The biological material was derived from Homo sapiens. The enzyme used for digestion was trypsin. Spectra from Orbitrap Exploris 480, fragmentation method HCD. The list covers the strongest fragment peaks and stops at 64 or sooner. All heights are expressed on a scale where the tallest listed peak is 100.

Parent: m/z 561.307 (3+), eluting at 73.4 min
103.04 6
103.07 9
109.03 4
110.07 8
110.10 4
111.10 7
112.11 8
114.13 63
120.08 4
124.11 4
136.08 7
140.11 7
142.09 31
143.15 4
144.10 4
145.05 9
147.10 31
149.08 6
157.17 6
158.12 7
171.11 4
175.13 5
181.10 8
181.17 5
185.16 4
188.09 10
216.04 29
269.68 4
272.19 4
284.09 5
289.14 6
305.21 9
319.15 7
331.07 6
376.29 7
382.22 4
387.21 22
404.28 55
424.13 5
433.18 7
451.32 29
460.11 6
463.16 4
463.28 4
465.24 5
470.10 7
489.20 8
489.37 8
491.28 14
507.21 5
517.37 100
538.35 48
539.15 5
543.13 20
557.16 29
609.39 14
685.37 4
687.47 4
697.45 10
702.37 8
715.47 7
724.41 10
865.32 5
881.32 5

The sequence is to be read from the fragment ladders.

The precursor, m/z 561.307 with charge state 3+, has neutral mass 1680.899 Da.

The y series goes from the C-terminus, and its starting value is water plus a proton (19.018):
y1 451.32: +432.30 = K(+304.21)
y2 538.35: +87.03 = S
y3 609.39: +71.04 = A
y4 724.41: +115.02 = D
The gap from the last y ion to the whole peptide (MH+) is 957.50, which corresponds to unidentified residues

b series, N-terminal residue first, counted from a proton (1.007):
b1 404.28: +403.27 = V with the terminal +304.21
b2 517.37: +113.09 = L/I
b4 715.47: +198.10 = a gap that fits P + T (order open)

b 715.47 plus y 724.41 differs from the neutral mass plus two protons by 243.03 = Y(+79.97)

From these steps alone: [TMTpro]-VL<gap 198.10>Y[Phospho]DASK[TMTpro]. Read L as L or I.

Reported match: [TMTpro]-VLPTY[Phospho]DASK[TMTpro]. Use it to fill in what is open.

Gap 198.10 -> PT (198.100)
Calculated mass 1680.898 Da; observed 1680.899 Da.

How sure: 95%
Annotation:
| m/z | ion |
|---|---|
| 136.08 | imm. Y |
| 216.04 | imm. Y(ph) |
| 269.68 | y2++ |
| 305.21 | intact tag |
| 376.29 | a1+ |
| 404.28 | b1+ |
| 451.32 | y1+ |
| 460.11 | internal TY[Phospho]D |
| 489.37 | a2+ |
| 517.37 | b2+ |
| 538.35 | y2+ |
| 557.16 | internal PTY[Phospho]D |
| 609.39 | y3+ |
| 687.47 | a4+ |
| 697.45 | b4-H2O+ |
| 715.47 | b4+ |
| 724.41 | y4+ |